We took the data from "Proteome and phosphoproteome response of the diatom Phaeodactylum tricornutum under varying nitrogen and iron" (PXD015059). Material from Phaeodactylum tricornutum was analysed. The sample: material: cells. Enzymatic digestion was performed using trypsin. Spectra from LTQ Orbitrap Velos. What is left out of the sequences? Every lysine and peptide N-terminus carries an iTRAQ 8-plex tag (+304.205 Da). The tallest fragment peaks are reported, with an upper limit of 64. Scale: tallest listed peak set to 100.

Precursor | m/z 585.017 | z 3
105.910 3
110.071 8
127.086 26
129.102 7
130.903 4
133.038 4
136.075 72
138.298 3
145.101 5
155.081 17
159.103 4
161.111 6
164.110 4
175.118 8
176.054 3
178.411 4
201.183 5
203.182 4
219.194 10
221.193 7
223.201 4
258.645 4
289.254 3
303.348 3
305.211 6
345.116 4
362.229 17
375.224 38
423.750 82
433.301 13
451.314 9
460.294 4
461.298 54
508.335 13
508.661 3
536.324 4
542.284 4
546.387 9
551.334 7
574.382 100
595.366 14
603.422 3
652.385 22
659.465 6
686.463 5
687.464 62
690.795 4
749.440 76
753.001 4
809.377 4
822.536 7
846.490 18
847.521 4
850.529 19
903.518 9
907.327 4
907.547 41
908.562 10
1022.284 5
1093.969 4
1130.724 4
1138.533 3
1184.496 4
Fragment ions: 451.314 is y1, 508.335 is y2, 595.366 is y3, 652.385 is y4, 749.440 is y5, 375.224 is y5^2, 846.490 is y6, 423.750 is y6^2, 903.518 is y7, 362.229 is b1, 461.298 is b2, 574.382 is b3, 687.464 is b4, 850.529 is b5, 907.547 is b6, 433.301 is a2, 546.387 is a3, 659.465 is a4, 822.536 is a5, 127.086 is internal-GP-28, 155.081 is internal-GP, 136.075 is Y immonium, 305.211 is cleaved tag
Rank 1: GVLLYGPPGSGK
Probability correct: 99%
Competing matches: none in contention
Formula: C67[13C]14H133N19[15N]2O21; Explained intensity: 80%; Residues whose order the peaks leave open: none